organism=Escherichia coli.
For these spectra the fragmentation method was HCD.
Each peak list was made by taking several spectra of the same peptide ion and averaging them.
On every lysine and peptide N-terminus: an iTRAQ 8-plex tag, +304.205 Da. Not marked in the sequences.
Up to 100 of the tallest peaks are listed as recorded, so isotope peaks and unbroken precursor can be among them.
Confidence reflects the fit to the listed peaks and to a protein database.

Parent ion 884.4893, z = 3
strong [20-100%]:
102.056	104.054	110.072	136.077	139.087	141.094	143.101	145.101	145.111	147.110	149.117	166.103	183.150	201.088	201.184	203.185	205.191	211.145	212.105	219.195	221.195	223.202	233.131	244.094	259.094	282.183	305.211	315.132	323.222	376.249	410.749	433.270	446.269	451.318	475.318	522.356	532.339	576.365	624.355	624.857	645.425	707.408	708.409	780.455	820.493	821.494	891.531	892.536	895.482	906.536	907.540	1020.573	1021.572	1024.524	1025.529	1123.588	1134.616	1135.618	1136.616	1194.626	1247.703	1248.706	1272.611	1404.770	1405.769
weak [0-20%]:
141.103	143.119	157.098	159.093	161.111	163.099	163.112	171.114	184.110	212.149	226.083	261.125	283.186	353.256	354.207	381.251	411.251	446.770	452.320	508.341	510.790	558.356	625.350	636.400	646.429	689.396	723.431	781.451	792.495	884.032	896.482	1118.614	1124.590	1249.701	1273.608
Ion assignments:
y_1 451.318
y_2 522.356
y_3 636.400
y_4 723.431
y_5 780.455
y_6 895.482
y_7 1024.524
y_8 1123.588
y_9 1194.626
y_11 1404.770
b_1 376.249
b_2 475.318
b_3 576.365
b_4 707.408
b_5 820.493
b_6 891.531
b_7 1020.573
b_8 1134.616
b_9 1247.703
b_3-18 558.356
b_4-18 689.396
a_5 792.495
PLA internal 282.183
AEN internal 315.132
PLAV internal 381.251
Imm-E 102.056
Imm-M 104.054
tag ion 305.211
PLA internal isotope 283.186
y_1 isotope 452.320
b_4 isotope 708.409
y_5 isotope 781.451
b_5 isotope 821.494
b_6 isotope 892.536
y_6 isotope 896.482
b_7 isotope 1021.572
y_7 isotope 1025.529
y_8 isotope 1124.590
b_8 isotope 1135.618
b_8 2nd isotope 1136.616
b_9 isotope 1248.706
b_9 2nd isotope 1249.701
y_11 isotope 1405.769
Best candidate: AVTMIAENLPLAVEDGSNAK - almost certain
Molecular formula: C101[13C]14H195N29[15N]2O37S; Matched intensity: 49%; From protein: Probable alcohol dehydrogenase (yiaY, P37686); Location: 219-238; Organism: Escherichia coli